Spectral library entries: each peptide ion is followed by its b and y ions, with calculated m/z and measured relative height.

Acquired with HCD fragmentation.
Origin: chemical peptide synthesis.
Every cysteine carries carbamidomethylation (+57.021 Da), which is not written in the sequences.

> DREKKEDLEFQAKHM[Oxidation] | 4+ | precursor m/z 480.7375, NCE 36
166.053: 37 [y1], 201.093: 1 [b3^2], 251.626: 7 [y4^2], 272.135: 6 [b2], 301.151: 2 [b7^3], 303.112: 38 [y2],
315.655: 2 [y5^2], 329.188: 22 [b5^2], 338.845: 1 [b8^3], 381.860: 5 [b9^3], 389.189: 14 [y6^2], 393.709: 18 [b6^2],
401.178: 12 [b3], 430.882: 4 [b10^3], 431.207: 18 [y3], 451.222: 24 [b7^2], 453.711: 3 [y7^2], 464.559: 2 [y11^3],
473.569: 2 [b11^3], 502.244: 49 [y4], 507.764: 35 [b8^2], 510.253: 6 [y8^2], 529.273: 20 [b4], 567.766: 10 [y9^2],
572.286: 100 [b9^2], 585.632: 12 [b14^3], 630.303: 9 [y5], 645.820: 35 [b10^2], 657.368: 5 [b5], 709.849: 5 [b11^2],
745.368: 5 [b12^2], 777.371: 6 [y6], 786.410: 2 [b6], 809.415: 2 [b13^2], 901.437: 2 [b7], 1143.564: 1 [b9]

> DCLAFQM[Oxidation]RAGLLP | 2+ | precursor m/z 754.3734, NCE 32
116.071: 89 [y1], 229.155: 39 [y2], 276.065: 100 [b2], 389.149: 61 [b3], 460.186: 30 [b4], 519.728: 7 [b8^2],
555.247: 6 [b9^2], 583.758: 40 [b10^2], 607.254: 4 [b5], 640.300: 12 [b11^2], 696.842: 2 [b12^2], 735.313: 3 [b6],
773.434: 12 [y7], 901.492: 12 [y8], 1038.450: 2 [b8], 1048.561: 21 [y9], 1109.487: 5 [b9], 1119.598: 14 [y10],
1166.508: 17 [b10], 1232.682: 4 [y11], 1279.592: 23 [b11], 1392.676: 9 [b12]

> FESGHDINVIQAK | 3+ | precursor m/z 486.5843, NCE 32
147.113: 30 [y1], 218.150: 33 [y2], 230.150: 3 [y4^2], 277.118: 34 [b2], 279.619: 5 [b5^2], 337.132: 16 [b6^2],
346.208: 30 [y3], 393.674: 2 [b7^2], 450.696: 2 [b8^2], 459.293: 42 [y4], 500.230: 2 [b9^2], 519.291: 59 [y9^2],
547.801: 14 [y10^2], 558.361: 15 [y5], 591.317: 100 [y11^2], 655.839: 40 [y12^2], 672.404: 31 [y6], 673.258: 12 [b6],
785.488: 14 [y7], 786.342: 4 [b7], 999.453: 3 [b9], 1037.574: 2 [y9]

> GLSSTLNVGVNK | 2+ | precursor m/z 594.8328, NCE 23
147.113: 9 [y1], 171.113: 53 [b2], 258.145: 38 [b3], 261.156: 44 [y2], 345.177: 7 [b4], 360.224: 11 [y3],
372.224: 1 [y7^2], 417.246: 61 [y4], 422.748: 8 [y8^2], 446.225: 11 [b5], 466.264: 6 [y9^2], 509.780: 57 [y10^2],
516.314: 26 [y5], 559.309: 10 [b6], 566.322: 4 [y11^2], 630.357: 70 [y6], 673.352: 4 [b7], 743.441: 65 [y7],
772.420: 11 [b8], 829.441: 3 [b9], 844.489: 57 [y8], 928.510: 7 [b10], 931.521: 51 [y9], 1018.553: 100 [y10],
1042.553: 3 [b11]

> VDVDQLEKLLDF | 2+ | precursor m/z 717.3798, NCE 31
166.086: 68 [y1], 215.103: 100 [b2], 281.113: 88 [y2], 314.171: 18 [b3], 394.197: 5 [y3], 429.198: 19 [b4],
464.243: 4 [b8^2], 507.281: 9 [y4], 520.785: 1 [b9^2], 557.257: 16 [b5], 577.327: 3 [b10^2], 634.840: 1 [b11^2],
635.376: 35 [y5], 670.341: 19 [b6], 764.419: 32 [y6], 799.383: 28 [b7], 877.503: 25 [y7], 927.478: 24 [b8],
1005.562: 8 [y8], 1040.562: 60 [b9], 1120.589: 22 [y9], 1153.646: 18 [b10], 1219.657: 7 [y10], 1268.673: 10 [b11],
1334.684: 6 [y11]

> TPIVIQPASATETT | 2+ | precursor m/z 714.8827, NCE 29
120.066: 25 [y1], 199.108: 17 [b2], 221.113: 76 [y2], 312.192: 60 [b3], 350.156: 5 [y3], 411.260: 88 [b4],
451.203: 5 [y4], 524.344: 51 [b5], 652.403: 100 [b6], 777.362: 20 [y8], 820.493: 29 [b8], 905.421: 3 [y9],
907.525: 15 [b9], 978.562: 19 [b10], 1079.609: 8 [b11], 1208.652: 9 [b12]

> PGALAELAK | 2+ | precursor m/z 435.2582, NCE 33
147.113: 55 [y1], 155.081: 55 [b2], 218.150: 19 [y2], 226.119: 51 [b3], 331.234: 22 [y3], 339.203: 13 [b4],
410.240: 9 [b5], 531.314: 32 [y5], 539.282: 23 [b6], 652.366: 8 [b7], 715.435: 26 [y7], 772.456: 100 [y8]

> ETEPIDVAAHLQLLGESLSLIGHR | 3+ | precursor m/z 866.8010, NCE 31
175.119: 33 [y1], 231.098: 15 [b2], 312.178: 8 [y2], 360.140: 8 [b3], 369.199: 32 [y3], 482.283: 21 [y4],
534.793: 8 [y10^2], 591.336: 9 [y11^2], 595.367: 9 [y5], 682.399: 37 [y6], 795.484: 11 [y7], 836.978: 13 [y15^2],
872.497: 12 [y16^2], 882.516: 20 [y8], 908.015: 23 [y17^2], 957.550: 13 [y18^2], 1015.063: 40 [y19^2], 1068.580: 63 [y10],
1120.131: 100 [y21^2], 1181.664: 25 [y11], 1184.653: 11 [y22^2], 1422.806: 11 [y13]

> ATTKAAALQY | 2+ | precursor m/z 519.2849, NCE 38
173.092: 15 [b2], 182.081: 90 [y1], 310.140: 11 [y2], 402.235: 6 [b4], 473.272: 17 [b5], 544.309: 32 [b6],
615.346: 100 [b7], 728.430: 20 [b8], 856.489: 3 [b9], 865.478: 3 [y8]

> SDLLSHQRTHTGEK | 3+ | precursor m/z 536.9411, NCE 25
147.113: 6 [y1], 203.066: 21 [b2], 316.150: 33 [b3], 333.177: 1 [y3], 414.720: 2 [y7^2], 429.234: 5 [b4],
434.225: 1 [y4], 469.246: 2 [b8^2], 478.749: 11 [y8^2], 516.266: 2 [b5], 547.279: 20 [y9^2], 588.299: 3 [b10^2],
590.794: 96 [y10^2], 638.823: 4 [b11^2], 647.337: 100 [y11^2], 653.325: 2 [b6], 667.334: 3 [b12^2], 672.331: 2 [y6],
703.879: 82 [y12^2], 731.855: 25 [b13^2], 761.392: 17 [y13^2]

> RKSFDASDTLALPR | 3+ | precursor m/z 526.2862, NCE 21
175.119: 1 [y1], 228.650: 1 [y4^2], 272.172: 14 [y2], 285.192: 6 [y5^2], 317.669: 6 [b5^2], 335.716: 7 [y6^2],
353.188: 9 [b6^2], 385.256: 28 [y3], 393.229: 1 [y7^2], 396.704: 11 [b7^2], 436.745: 1 [y8^2], 454.217: 43 [b8^2],
456.293: 100 [y4], 472.264: 1 [y9^2], 504.741: 44 [b9^2], 519.304: 1 [b4], 529.777: 1 [y10^2], 561.283: 63 [b10^2],
569.377: 35 [y5], 596.801: 26 [b11^2], 634.331: 4 [b5], 653.344: 10 [b12^2], 670.425: 19 [y6], 705.368: 5 [b6],
785.452: 10 [y7], 792.400: 4 [b7], 872.484: 5 [y8], 907.427: 6 [b8], 943.521: 2 [y9], 1008.474: 5 [b9]

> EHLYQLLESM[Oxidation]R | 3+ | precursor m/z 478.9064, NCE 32
175.119: 14 [y1], 205.097: 1 [y3^2], 267.109: 35 [b2], 326.160: 3 [y5^2], 336.161: 9 [b5^2], 380.193: 54 [b3],
409.186: 38 [y3], 538.229: 100 [y4], 543.256: 30 [b4], 651.313: 40 [y5], 671.315: 64 [b5], 764.397: 8 [y6],
784.399: 43 [b6], 897.483: 1 [b7]

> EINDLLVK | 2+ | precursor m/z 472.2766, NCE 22
147.113: 81 [y1], 243.134: 17 [b2], 246.181: 55 [y2], 351.213: 32 [y6^2], 357.177: 1 [b3], 359.265: 44 [y3],
407.755: 5 [y7^2], 472.349: 30 [y4], 585.288: 1 [b5], 587.376: 35 [y5], 698.372: 1 [b6], 701.419: 100 [y6],
797.440: 1 [b7], 814.503: 2 [y7]